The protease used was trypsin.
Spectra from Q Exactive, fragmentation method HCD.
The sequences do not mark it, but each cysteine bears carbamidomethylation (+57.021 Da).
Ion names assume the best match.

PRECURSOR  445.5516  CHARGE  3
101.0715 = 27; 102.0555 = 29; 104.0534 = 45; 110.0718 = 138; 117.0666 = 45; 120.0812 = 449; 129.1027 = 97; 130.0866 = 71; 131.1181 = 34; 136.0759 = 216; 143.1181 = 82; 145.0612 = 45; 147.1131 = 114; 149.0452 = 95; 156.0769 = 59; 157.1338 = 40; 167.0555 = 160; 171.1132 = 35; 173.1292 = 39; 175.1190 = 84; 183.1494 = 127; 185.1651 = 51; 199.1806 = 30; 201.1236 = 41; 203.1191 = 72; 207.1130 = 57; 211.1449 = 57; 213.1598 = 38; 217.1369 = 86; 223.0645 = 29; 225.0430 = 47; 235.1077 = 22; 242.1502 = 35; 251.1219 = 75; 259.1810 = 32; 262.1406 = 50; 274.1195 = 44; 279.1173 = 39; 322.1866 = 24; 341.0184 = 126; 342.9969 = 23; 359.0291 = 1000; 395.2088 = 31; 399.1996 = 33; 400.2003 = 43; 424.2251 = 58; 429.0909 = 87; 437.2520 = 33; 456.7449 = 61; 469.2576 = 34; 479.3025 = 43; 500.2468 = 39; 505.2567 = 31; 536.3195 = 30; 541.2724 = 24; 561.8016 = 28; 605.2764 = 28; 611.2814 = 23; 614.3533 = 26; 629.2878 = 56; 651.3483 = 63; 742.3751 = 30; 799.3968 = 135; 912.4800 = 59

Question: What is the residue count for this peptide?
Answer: Residue count: 12.

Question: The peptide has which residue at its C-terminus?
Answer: The residue is lysine (K).

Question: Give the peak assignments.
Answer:
imm. F	120.0812
imm. H	110.0718
y7	799.3968
y1	147.1131
y1-H2O	129.1027
y1-NH3	130.0866
y8++	456.7449
y8	912.4800
y5	629.2878
y2	262.1406
b2	145.0612
a2	117.0666
imm. M	104.0534
b3-H2O	274.1195
y7++	400.2003
y4	500.2468
y3	399.1996
y6	742.3751
imm. E	102.0555
y5-H2O	611.2814

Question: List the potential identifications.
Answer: GSFMLGLETHDK
Estimated confidence: 99%
Other candidates: n/a

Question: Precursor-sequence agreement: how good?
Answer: -0.5 ppm, based on a calculated m/z of 445.5518.

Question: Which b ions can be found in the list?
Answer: b2.

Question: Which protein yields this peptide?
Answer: COP9 signalosome complex subunit 5 (RCJMB04_6l21, Q5ZLC3, Gallus gallus), residues 287 to 298 (other genes whose proteins hold it: 1).

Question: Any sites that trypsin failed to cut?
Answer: No site was missed.